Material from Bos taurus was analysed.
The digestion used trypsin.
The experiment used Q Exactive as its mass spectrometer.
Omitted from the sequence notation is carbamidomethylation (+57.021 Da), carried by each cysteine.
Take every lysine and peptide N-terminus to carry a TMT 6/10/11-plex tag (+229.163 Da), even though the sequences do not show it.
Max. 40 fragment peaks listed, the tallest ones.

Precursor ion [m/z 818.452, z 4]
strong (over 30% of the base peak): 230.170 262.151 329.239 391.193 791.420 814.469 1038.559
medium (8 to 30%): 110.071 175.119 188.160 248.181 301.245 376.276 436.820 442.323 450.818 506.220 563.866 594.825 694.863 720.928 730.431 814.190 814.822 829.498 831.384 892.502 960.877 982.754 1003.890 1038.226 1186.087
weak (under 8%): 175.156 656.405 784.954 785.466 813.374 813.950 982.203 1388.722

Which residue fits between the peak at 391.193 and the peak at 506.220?
Spacing 115.027 -> aspartate (D), residue mass 115.027.

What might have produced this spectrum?
VITKPEGQEQSQVAEKPVEDESR
Reliability: almost certain
Competing matches: none found

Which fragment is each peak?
[(175.12, "y1"), (262.15, "y2"), (391.19, "y3"), (506.22, "y4"), (831.38, "y7"), (594.83, "y8++"), (1388.72, "y10"), (694.86, "y10++"), (1186.09, "y19++"), (329.24, "b1"), (442.32, "b2"), (450.82, "b4++"), (563.87, "b6++"), (656.41, "b8++"), (720.93, "b9++"), (784.95, "b10++"), (892.50, "b12++"), (960.88, "b20+++"), (1003.89, "b21+++"), (813.37, "y7-H2O"), (301.25, "a1"), (813.95, "prec-H2O++++"), (814.19, "prec-NH3++++"), (230.17, "intact tag")]

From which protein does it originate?
Inter-alpha-trypsin inhibitor heavy chain H4 (ITIH4, Q3T052), residues 593 to 615.

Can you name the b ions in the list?
b1, b2, b4, b6, b8, b9, b10, b12, b20 and b21.